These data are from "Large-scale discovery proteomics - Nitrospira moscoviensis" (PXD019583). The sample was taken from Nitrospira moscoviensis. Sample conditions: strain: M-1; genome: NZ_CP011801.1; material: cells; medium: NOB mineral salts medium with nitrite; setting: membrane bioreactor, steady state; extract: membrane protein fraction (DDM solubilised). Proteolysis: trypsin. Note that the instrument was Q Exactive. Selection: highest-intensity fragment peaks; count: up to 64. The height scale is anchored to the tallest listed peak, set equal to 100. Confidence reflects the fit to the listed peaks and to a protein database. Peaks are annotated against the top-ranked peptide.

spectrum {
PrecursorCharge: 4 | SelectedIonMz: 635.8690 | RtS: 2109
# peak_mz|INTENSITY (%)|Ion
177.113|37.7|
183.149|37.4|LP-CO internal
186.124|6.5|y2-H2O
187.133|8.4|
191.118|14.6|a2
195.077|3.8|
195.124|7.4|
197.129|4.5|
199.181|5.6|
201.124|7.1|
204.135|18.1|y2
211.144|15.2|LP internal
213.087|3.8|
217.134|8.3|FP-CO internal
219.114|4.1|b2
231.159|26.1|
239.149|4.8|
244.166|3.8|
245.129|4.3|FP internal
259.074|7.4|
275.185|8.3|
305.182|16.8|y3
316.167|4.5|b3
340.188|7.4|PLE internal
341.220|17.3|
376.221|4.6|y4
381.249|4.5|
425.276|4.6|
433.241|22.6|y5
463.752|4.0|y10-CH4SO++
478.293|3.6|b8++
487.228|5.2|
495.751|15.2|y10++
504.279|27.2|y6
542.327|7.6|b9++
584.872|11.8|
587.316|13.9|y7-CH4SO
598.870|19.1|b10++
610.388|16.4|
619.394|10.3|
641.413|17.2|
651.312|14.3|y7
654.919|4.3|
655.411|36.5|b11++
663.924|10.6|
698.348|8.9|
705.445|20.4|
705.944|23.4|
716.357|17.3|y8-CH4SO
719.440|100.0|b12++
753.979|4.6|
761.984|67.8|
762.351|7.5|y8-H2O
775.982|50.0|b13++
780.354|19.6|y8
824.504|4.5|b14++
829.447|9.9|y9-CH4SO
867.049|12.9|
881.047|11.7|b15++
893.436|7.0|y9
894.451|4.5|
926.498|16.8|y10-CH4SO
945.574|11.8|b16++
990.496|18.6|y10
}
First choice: AFPRLTLRQIIQLPLEM[+15.9949]AGATGK
Chance of being right: 0.99
Formula: C114H194N32O31S
Error: +6.3 ppm
Intensity explained: 61%
Bond coverage: 16 of 22
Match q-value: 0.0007
Taxon: Nitrospira moscoviensis